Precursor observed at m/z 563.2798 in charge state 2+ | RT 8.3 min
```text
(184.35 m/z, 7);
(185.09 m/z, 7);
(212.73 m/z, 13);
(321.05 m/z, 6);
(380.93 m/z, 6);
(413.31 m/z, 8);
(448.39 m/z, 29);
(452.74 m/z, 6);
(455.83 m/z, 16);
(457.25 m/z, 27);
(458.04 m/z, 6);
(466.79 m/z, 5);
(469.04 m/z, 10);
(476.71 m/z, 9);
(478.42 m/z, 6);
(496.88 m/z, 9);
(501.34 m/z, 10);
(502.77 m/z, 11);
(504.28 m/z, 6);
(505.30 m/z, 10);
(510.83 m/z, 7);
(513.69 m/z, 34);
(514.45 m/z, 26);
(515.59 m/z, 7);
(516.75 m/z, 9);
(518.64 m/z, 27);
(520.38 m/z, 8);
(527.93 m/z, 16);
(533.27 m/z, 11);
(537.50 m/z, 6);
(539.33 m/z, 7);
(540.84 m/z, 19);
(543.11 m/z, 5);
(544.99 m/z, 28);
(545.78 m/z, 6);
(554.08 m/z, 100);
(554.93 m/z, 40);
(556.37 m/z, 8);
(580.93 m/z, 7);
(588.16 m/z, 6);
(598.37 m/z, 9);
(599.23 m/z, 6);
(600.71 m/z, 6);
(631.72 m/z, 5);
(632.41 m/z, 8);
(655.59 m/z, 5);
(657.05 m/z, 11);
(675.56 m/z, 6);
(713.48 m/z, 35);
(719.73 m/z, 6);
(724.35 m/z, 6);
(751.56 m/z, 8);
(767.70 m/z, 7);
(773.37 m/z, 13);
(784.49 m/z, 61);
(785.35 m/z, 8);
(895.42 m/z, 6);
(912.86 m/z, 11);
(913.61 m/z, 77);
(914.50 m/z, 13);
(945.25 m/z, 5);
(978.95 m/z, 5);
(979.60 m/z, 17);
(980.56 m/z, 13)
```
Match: VLEADEANHK
Conf.: almost certain, 99%
Other possibilities: -
Mass error: -1.0 ppm
Cleavages seen: 7 of 9
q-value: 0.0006
Protein match: Acetate--CoA ligase (acs, A0ABQ0E5F7)
Residues: 66-75
Protein's organism: Desulfovibrio falkowii
Residues the ladder does not order: A7-H9
Identified fragments:
554.08 parent-H2O++
913.61 y8+
784.49 y7+
713.48 y6+
513.69 y9++
457.25 y8++
979.60 b9+
914.50 y8+ M+1
980.56 b9+ M+1
469.04 y4+
598.37 y5+
785.35 y7+ M+1
413.31 b4+
185.09 a2+
895.42 y8-H2O+

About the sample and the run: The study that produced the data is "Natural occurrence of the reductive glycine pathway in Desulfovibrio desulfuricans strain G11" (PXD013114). The specimen is from Desulfovibrio falkowii. Tests whether Desulfovibrio desulfuricans strain G11 fixes CO2 through the reductive glycine pathway. Label-free proteomes of cells grown autotrophically (H2/CO2/sulphate) were compared with cells grown heterotrophically with added acetate (acetate/H2/CO2/sulphate), in biological replicates; only two heterotrophic runs are in this set. Cell pellets sonicated; 10 µg protein on C18 Empore stage-tip, DTT reduction, alkylation, on-tip trypsin digestion; nanoLC (Magic C18AQ) with LTQ-Orbitrap XL, label-free. Experimental condition: strain: G11 (DSM 7057); material: cells; medium: heterotrophic (acetate/H2/CO2/sulphate); time: late exponential phase. Proteins were digested with trypsin. Fragmentation type: CID. Fragment tolerance: 0.5 m/z.